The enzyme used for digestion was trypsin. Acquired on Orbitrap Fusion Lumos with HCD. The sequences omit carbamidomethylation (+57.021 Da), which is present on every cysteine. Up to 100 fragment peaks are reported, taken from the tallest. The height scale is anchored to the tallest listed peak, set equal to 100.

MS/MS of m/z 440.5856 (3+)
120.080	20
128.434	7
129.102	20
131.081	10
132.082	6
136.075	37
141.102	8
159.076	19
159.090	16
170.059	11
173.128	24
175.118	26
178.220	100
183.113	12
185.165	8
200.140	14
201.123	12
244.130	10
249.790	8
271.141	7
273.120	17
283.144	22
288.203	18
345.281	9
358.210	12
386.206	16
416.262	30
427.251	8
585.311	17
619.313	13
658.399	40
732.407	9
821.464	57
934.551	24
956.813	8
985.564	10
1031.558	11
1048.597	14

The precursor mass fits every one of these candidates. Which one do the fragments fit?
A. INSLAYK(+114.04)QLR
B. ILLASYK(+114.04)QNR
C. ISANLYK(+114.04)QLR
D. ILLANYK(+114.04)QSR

C fits best. A count of matched b and y ions gives 5 for A, 1 for B, 9 for C and 1 for D.

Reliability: 99%
Ions assigned: internal-SA-CO 131.081, imm. Y 136.075, internal-SA 159.076, a2 173.128, y1 175.118, b2-H2O 183.113, b2 201.123, internal-SAN 273.120, y2 288.203, a4 358.210, b4 386.206, y3 416.262, y4 658.399, y5 821.464, y6 934.551, y7-NH3 1031.558, y7 1048.597